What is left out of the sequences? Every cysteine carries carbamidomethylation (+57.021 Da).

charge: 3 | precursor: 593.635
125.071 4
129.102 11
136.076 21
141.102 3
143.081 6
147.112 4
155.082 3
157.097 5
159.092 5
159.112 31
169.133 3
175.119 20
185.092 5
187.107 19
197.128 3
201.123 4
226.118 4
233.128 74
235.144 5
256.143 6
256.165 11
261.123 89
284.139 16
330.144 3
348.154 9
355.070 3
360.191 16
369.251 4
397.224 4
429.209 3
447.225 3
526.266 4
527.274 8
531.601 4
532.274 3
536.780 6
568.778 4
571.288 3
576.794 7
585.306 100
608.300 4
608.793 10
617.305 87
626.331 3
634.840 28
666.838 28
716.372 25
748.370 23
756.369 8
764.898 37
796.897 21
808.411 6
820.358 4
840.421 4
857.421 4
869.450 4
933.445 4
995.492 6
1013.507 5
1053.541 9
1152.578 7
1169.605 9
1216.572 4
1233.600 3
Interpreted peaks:
mz,ion
175.119,y1
568.778,y8²⁺
1233.600,y9
617.305,y9²⁺
666.838,y10²⁺
748.370,y11²⁺
796.897,y12²⁺
531.601,y12³⁺
187.107,b2
447.225,b4
820.358,y6-NH3
933.445,y7-NH3
536.780,y8-CH4SO²⁺
1169.605,y9-CH4SO
1216.572,y9-NH3
585.306,y9-CH4SO²⁺
608.300,y9-H2O²⁺
608.793,y9-NH3²⁺
634.840,y10-CH4SO²⁺
716.372,y11-CH4SO²⁺
764.898,y12-CH4SO²⁺
429.209,b4-H2O
1053.541,b9-H2O
159.112,a2
256.165,a3
330.144,internal-SPY-H2O
348.154,internal-SPY
360.191,internal-PYV
397.224,internal-PWI
526.266,internal-PWIE
136.076,imm(Y)
159.092,imm(W)
Proposed peptides:
1) VSPYVPWIEETM[Oxidation]RR (0.99)
Modified residues: oxidation on M12 | Intensity explained: 64% | Backbone bonds with an ion: 6 of 13 | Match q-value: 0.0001 | Measured neutral mass: 1777.883 Da

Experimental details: Digestion was done with trypsin.